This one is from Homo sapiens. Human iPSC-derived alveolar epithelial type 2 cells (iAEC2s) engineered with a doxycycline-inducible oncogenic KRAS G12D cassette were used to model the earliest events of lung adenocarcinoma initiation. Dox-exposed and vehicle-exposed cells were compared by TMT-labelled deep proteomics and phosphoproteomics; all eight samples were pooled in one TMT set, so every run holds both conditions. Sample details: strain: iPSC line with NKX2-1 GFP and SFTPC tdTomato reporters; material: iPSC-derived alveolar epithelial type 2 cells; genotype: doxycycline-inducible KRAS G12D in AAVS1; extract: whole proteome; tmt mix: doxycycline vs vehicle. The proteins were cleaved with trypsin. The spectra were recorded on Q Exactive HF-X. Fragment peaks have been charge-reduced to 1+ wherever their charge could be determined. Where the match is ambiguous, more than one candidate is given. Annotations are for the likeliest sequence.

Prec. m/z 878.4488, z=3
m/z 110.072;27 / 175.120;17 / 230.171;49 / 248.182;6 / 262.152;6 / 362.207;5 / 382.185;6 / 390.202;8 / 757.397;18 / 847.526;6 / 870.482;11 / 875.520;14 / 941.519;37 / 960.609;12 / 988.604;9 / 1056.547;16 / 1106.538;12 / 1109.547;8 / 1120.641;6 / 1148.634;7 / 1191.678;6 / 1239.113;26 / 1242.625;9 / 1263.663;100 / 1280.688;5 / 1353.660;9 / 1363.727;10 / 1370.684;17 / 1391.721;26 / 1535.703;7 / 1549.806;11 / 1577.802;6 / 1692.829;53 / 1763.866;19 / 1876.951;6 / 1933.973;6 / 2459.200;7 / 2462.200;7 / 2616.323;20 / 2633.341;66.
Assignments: 175.120 [y1 +R], 262.152 [y2 +S], 757.397 [y7], 870.482 [y8 +L], 941.519 [y9 +A], 1056.547 [y10 +D], 1242.625 [y11 +W], 1370.684 [y12 +Q], 390.202 [b1 +(+229.16)-C(+57.02)], 875.520 [b3 +QK(+229.16)], 988.604 [b4 +I], 1148.634 [b5 +C(+57.02)], 1263.663 [b6 +D], 1391.721 [b7 +Q], 1577.802 [b8 +W], 1692.829 [b9 +D], 1763.866 [b10 +A], 1876.951 [b11 +L], 1933.973 [b12 +G], 382.185 [y3-NH3], 1353.660 [y12-NH3], 362.207 [a1], 847.526 [a3], 960.609 [a4], 1120.641 [a5], 1363.727 [a7], 1549.806 [a8], 2633.341 [precursor], 110.072 [Imm-H], 230.171 [intact tag]
Sequences that fit:
1. (+229.16)-C(+57.02)QK(+229.16)IC(+57.02)DQWDALGSLTHSR | 99%
Modified residues: a TMT 6/10/11-plex tag on the N-terminus, carbamidomethylation on C1, a TMT 6/10/11-plex tag on K3 and carbamidomethylation on C5; Theoretical neutral mass: 2632.3256 Da; Share of listed intensity explained: 85%; Bond coverage: 13 of 17; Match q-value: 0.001; Organism: Homo sapiens; Observed mass: 2632.325 Da